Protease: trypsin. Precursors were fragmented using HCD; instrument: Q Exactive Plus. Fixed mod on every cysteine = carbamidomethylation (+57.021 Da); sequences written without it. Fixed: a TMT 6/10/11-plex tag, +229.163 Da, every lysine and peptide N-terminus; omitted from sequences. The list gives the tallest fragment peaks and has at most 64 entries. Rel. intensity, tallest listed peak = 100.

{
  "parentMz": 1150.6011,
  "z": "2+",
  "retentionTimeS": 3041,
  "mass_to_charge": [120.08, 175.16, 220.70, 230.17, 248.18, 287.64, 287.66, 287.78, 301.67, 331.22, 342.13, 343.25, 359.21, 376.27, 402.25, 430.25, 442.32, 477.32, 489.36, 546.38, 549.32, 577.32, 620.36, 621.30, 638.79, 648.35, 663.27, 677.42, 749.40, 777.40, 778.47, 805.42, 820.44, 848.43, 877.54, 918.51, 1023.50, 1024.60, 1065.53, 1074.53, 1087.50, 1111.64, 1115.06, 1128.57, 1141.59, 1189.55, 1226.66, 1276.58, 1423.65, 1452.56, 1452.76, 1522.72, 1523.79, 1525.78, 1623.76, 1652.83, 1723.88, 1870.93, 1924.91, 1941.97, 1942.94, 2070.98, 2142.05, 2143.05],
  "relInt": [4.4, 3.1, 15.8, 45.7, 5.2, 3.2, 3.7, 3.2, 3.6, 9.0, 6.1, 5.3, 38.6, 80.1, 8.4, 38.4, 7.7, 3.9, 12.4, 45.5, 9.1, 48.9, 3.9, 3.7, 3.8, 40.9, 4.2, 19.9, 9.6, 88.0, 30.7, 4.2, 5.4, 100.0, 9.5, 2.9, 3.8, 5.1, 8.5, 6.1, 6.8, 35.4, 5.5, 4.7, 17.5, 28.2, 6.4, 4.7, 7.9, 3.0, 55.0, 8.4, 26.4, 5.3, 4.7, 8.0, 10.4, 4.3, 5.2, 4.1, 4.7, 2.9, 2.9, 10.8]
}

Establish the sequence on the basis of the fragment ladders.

The uncharged mass of the precursor at m/z 1150.6011 (2+) is 2299.188 Da.

y ions read from the C-terminal end; the starting point is water plus a proton (19.018):
y1 376.27: +357.25 = K(+229.16)
y2 489.36: +113.09 = L/I
y3 546.38: +57.02 = G
y4 677.42: +131.04 = M
y5 778.47: +101.05 = T
y6 877.54: +99.07 = V
y7 1024.60: +147.06 = F
y8 1111.64: +87.04 = S
y9 1226.66: +115.02 = D
y11 1452.76: +226.10 = maybe E + P; order not shown
y12 1523.79: +71.03 = A
y13 1652.83: +129.04 = E
y14 1723.88: +71.05 = A
y15 1870.93: +147.05 = F
y16 1941.97: +71.04 = A
Spacing between the final y ion and MH+: 358.22 = E with the terminal +229.16

b fragments, read from the N-terminus, starting with one proton (1.007):
b1 359.21: +358.20 = E with the terminal +229.16
b2 430.25: +71.04 = A
b3 577.32: +147.07 = F
b4 648.35: +71.03 = A
b5 777.40: +129.05 = E
b6 848.43: +71.03 = A
b8 1074.53: +226.10 = maybe E + P; order not shown
b9 1189.55: +115.02 = D
b10 1276.58: +87.03 = S
b11 1423.65: +147.07 = F
b12 1522.72: +99.07 = V
b13 1623.76: +101.04 = T
b? 1924.91: +301.15 = residues not identified by this step
Between the last b ion and the whole peptide (MH+ - H2O): 357.27 = K(+229.16)

Together the steps give EAFAEA<gap 226.10>DSFVTMGLK, with each open stretch written as its mass. L = Leu or Ile.

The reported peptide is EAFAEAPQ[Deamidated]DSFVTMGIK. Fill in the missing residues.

- PQ[Deamidated]: calculated 226.095, observed 226.10
Peptide mass: 2299.181 Da (calculated).

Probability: 0.98
Annotated peaks:
  376.27 y1
  489.36 y2
  546.38 y3
  677.42 y4
  778.47 y5
  877.54 y6
  1024.60 y7
  1111.64 y8
  1226.66 y9
  1452.76 y11
  1523.79 y12
  1652.83 y13
  1723.88 y14
  1870.93 y15
  1941.97 y16
  359.21 b1
  430.25 b2
  577.32 b3
  648.35 b4
  777.40 b5
  848.43 b6
  1074.53 b8
  1189.55 b9
  1276.58 b10
  1423.65 b11
  1522.72 b12
  1623.76 b13
  1924.91 b16
  331.22 a1
  402.25 a2
  549.32 a3
  620.36 a4
  749.40 a5
  820.44 a6
  1141.59 precursor-H2O²⁺
  342.13 int(PQ[Deamidated]D)
  120.08 imm F
  230.17 whole tag